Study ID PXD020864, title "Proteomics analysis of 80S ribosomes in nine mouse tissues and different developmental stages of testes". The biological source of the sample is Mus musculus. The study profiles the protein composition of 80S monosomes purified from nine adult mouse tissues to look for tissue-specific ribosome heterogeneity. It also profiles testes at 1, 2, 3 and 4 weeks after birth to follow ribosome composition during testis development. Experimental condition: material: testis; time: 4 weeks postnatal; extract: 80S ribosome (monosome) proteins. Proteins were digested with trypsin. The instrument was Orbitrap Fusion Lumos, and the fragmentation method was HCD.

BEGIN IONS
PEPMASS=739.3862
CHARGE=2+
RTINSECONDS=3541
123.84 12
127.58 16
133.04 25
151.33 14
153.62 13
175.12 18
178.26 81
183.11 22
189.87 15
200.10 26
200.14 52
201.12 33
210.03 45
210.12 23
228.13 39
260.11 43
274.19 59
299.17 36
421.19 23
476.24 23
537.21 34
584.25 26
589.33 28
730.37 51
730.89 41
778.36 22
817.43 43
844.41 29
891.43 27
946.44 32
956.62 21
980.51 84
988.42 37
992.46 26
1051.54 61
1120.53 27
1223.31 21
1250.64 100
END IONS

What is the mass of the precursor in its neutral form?
Evaluating 2 × (m/z − 1.00728) gives 1476.758 Da.

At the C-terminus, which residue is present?
Arginine, R.

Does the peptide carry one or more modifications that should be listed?
Modifications to report: none.

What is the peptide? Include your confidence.
QVAQAYEVLSDVR - almost certain

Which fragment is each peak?
- 1250.64: y11
- 980.51: y8
- 1051.54: y9
- 274.19: y2
- 200.14: a2
- 730.37: p-18^2
- 817.43: y7
- 228.13: b2
- 299.17: b3
- 201.12: int(LS)
- 589.33: y5
- 200.10: int(AQ)
- 476.24: y4
- 210.12: b2-18
- 183.11: int(LS-18)
- 175.12: y1

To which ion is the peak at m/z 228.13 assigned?
For m/z 228.13, the assignment is b2: the first 2 residues (QV), charge 1+.

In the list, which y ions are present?
y1, y2, y4, y5, y7, y8, y9 and y11.

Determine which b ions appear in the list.
b2 and b3.